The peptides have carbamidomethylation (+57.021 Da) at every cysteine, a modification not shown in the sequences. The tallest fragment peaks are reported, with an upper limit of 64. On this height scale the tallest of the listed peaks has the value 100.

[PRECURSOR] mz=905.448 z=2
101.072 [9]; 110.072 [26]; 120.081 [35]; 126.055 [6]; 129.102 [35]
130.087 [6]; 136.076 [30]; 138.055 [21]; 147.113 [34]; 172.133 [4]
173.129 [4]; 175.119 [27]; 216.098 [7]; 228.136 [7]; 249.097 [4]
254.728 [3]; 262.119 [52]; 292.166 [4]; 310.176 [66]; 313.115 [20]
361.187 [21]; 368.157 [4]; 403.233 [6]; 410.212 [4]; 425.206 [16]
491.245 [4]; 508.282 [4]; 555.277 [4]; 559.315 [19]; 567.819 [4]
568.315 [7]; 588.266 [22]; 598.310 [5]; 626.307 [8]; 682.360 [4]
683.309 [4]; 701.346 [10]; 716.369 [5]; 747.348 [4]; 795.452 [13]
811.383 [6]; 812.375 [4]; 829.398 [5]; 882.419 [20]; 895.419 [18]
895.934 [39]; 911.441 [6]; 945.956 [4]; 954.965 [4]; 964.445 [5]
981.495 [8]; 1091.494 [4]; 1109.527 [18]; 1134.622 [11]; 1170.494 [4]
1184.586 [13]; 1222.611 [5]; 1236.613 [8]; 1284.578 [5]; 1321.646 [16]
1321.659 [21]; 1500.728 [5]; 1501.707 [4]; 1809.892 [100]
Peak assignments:
mz,ion
101.072,Imm-Q
110.072,Imm-H
120.081,Imm-F
129.102,y1-H2O
130.087,y1-NH3
136.076,Imm-Y
147.113,y1
228.136,internal VQ
262.119,b2
292.166,y2-H2O
310.176,y2
361.187,b3
425.206,y3
491.245,b9 2+
555.277,b10 2+
588.266,y4
598.310,a5
626.307,b5
701.346,y5
811.383,b7
812.375,y6-NH3
829.398,y6
882.419,b8
911.441,y7-NH3
964.445,b9-NH3
981.495,b9
1109.527,b10
1184.586,y10
1222.611,b11
1321.659,y11
1500.728,b13
1809.892,parent
Best hit: FNVQHNAAVQIYDYK (99%)
Calculated mass: 1808.8846 Da; Share of listed intensity explained: 68%; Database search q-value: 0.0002; Taxon: Trypanosoma brucei; Neutral mass: 1808.881 Da

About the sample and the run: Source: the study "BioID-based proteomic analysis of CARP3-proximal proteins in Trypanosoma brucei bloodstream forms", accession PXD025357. Source organism: Trypanosoma brucei. Experimental condition: material: cells; time: bloodstream form. Protease: trypsin. The instrument in this experiment was Q Exactive. Processing: isotope clusters collapsed and converted to charge 1; other peaks left as measured.